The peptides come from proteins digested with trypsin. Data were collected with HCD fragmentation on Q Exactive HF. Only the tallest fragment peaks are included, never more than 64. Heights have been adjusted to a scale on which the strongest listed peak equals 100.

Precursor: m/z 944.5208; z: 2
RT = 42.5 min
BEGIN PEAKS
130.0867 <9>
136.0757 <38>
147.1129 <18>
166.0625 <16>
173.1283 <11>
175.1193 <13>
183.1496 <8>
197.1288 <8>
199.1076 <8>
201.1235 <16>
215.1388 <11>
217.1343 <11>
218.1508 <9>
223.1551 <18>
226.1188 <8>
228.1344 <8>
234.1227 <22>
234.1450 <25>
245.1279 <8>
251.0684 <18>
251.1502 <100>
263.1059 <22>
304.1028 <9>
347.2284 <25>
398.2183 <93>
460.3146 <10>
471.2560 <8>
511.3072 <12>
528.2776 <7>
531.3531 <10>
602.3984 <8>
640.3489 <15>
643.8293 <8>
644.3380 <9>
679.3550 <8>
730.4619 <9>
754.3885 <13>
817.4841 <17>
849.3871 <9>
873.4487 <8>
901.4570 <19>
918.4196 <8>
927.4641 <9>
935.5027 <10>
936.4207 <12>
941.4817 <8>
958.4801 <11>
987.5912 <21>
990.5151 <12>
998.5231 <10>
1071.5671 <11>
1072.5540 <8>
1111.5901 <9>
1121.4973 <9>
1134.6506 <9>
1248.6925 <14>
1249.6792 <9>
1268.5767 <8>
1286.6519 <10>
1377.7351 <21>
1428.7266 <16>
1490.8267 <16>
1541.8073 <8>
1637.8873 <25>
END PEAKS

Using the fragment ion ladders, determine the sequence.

The neutral mass calculated from the precursor m/z 944.5208 and charge 2+ is 1887.027 Da.

With water plus a proton (19.018) as the starting point, the y ladder from the C-terminus reads:
y1 147.1129: +128.0951 = K
y2 234.1450: +87.0321 = S
y3 347.2284: +113.0834 = L/I
y4 460.3146: +113.0862 = L/I
y5 531.3531: +71.0385 = A
y? 817.4841: +286.1310 = a gap of unknown composition
y? 987.5912: +170.1071 = a gap (could be A + V, or G + L/I, in either order)
y? 1134.6506: +147.0594 = F
y? 1248.6925: +114.0419 = N
y? 1377.7351: +129.0426 = E
y? 1490.8267: +113.0916 = L/I
y? 1637.8873: +147.0606 = F
From the last y ion up to MH+: 250.15 = a gap (could be H + L/I, in either order)

b series (read from the N-terminus; start 1.007, a proton):
b2 251.1502: +250.1429 = a gap (could be H + L/I, in either order)
b3 398.2183: +147.0681 = F
b4 511.3072: +113.0889 = L/I
b5 640.3489: +129.0417 = E
b6 754.3885: +114.0396 = N
b7 901.4570: +147.0685 = F
b8 958.4801: +57.0231 = G
b9 1071.5671: +113.0870 = L/I
b? 1286.6519: +215.0848 = a gap (could be N + T, or Q + S, in either order)
b? 1428.7266: +142.0747 = a gap consistent with A + A
b? 1541.8073: +113.0807 = L/I
Step from the final b ion to the whole peptide (MH+ - H2O): 328.22 = a gap of unknown composition

Joining the ladders at b 1286.6519 and y 531.3531: 71.04 = A

Together the steps give <250.1429>FLENFGL<215.0848>AALLSK, with each open stretch written as its mass. Read L as L or I.

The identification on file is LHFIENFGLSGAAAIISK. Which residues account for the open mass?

The gap of 250.1429 is LH, calculated 250.143.
The gap of 215.0848 is SGA, calculated 215.091.
Peptide mass: 1887.025 Da (calculated).

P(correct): 0.99
Peak annotations:
130.0867,y1-NH3
147.1129,y1
173.1283,LS-CO internal
201.1235,LS internal
223.1551,a2
234.1450,y2
251.1502,b2
347.2284,y3
398.2183,b3
460.3146,y4
511.3072,b4
531.3531,y5
640.3489,b5
643.8293,b12(2+)
679.3550,b13(2+)
754.3885,b6
817.4841,y9
901.4570,b7
935.5027,precursor-H2O(2+)
958.4801,b8
987.5912,y11
1071.5671,b9
1134.6506,y12
1248.6925,y13
1286.6519,b12
1377.7351,y14
1428.7266,b14
1490.8267,y15
1541.8073,b15
1637.8873,y16